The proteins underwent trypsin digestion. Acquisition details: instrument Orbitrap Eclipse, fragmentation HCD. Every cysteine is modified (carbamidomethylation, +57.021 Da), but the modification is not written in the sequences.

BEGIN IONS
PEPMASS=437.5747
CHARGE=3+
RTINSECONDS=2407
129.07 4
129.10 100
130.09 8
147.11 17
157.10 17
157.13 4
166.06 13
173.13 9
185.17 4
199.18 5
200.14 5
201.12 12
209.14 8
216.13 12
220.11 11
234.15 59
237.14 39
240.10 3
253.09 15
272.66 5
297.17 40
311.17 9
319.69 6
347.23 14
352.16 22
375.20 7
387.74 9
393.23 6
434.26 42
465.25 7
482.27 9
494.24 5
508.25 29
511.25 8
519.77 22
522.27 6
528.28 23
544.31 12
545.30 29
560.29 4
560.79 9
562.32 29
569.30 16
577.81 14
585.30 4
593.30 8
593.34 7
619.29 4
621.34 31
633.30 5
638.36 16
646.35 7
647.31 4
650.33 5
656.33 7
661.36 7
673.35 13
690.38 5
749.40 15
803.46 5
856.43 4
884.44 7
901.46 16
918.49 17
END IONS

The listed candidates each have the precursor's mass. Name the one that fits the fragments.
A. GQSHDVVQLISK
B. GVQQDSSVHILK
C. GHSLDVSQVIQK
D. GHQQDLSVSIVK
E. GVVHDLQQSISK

(E)
Compare the matched b and y ions: 3 for A, 3 for B, 1 for C, 1 for D and 17 for E.

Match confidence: 99%
Annotation: 129.10 -> a2 | 130.09 -> y1-NH3 | 147.11 -> y1 | 157.10 -> b2 | 173.13 -> int(SI-CO) | 201.12 -> int(SI) | 209.14 -> int(VH-CO) | 216.13 -> y2-H2O | 234.15 -> y2 | 237.14 -> int(VH) | 253.09 -> int(HD) | 272.66 -> y5-H2O^2+ | 311.17 -> b6^2+ | 347.23 -> y3 | 352.16 -> int(VHD) | 375.20 -> b7^2+ | 393.23 -> b4 | 434.26 -> y4 | 465.25 -> int(VHDL) | 494.24 -> int(HDLQ) | 508.25 -> b5 | 519.77 -> y9-NH3^2+ | 528.28 -> y9^2+ | 544.31 -> y5-H2O | 545.30 -> y5-NH3 | 562.32 -> y5 | 569.30 -> y10-NH3^2+ | 577.81 -> y10^2+ | 593.34 -> a6 | 621.34 -> b6 | 673.35 -> y6-NH3 | 690.38 -> y6 | 749.40 -> b7 | 803.46 -> y7 | 901.46 -> y8-NH3 | 918.49 -> y8